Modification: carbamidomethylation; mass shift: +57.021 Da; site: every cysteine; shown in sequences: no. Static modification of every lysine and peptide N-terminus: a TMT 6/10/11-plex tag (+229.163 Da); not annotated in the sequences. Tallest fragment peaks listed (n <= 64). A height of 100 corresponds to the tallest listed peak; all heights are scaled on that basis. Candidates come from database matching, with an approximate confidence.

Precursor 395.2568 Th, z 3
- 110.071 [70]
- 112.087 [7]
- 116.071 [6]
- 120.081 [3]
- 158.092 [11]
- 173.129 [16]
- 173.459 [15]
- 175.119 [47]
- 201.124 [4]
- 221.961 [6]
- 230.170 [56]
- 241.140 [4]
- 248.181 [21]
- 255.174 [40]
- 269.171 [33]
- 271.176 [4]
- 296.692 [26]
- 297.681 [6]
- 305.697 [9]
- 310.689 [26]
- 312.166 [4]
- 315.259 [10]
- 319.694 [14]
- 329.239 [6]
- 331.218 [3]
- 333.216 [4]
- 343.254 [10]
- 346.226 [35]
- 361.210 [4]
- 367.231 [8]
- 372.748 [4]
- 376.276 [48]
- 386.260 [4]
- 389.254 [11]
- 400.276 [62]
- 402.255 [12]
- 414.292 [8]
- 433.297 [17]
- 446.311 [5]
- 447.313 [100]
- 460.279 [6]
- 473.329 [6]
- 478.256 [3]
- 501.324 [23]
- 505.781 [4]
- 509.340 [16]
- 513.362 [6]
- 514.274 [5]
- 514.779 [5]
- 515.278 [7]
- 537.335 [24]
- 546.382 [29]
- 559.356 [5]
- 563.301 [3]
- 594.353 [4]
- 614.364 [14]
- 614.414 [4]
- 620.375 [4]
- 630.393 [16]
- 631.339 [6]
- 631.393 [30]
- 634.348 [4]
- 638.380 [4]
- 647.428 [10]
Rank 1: IGHTVAK (confidence 99%)
Molecular formula: C48[13C]8H96N12[15N]2O13
Explained intensity: 54%
Bonds covered: 6 of 6
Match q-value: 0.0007
From protein: Cilia- and flagella-associated protein 54 (CFAP54, Q96N23)
Taxon: Homo sapiens
Observed mass: 1182.749 Da
Fragment assignments: 110.071 [immonium H]; 173.129 [internal-TV-CO]; 201.124 [internal-TV]; 230.170 [intact tag]; 269.171 [b3++]; 310.689 [b4-H2O++]; 315.259 [a1+]; 319.694 [b4++]; 343.254 [b1+]; 376.276 [y1+]; 389.254 [prec-H2O+++]; 400.276 [b2+]; 447.313 [y2+]; 509.340 [a3+]; 537.335 [b3+]; 546.382 [y3+]; 620.375 [b4-H2O+]; 638.380 [b4+]; 647.428 [y4+]

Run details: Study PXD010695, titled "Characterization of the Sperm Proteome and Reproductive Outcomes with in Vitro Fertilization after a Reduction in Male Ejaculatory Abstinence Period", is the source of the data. Origin (species): Homo sapiens. Conditions of this sample: material: sperm from semen; clinical group: normal. Protein cleavage by trypsin. Fragmentation was carried out by HCD, with Orbitrap Fusion as the instrument.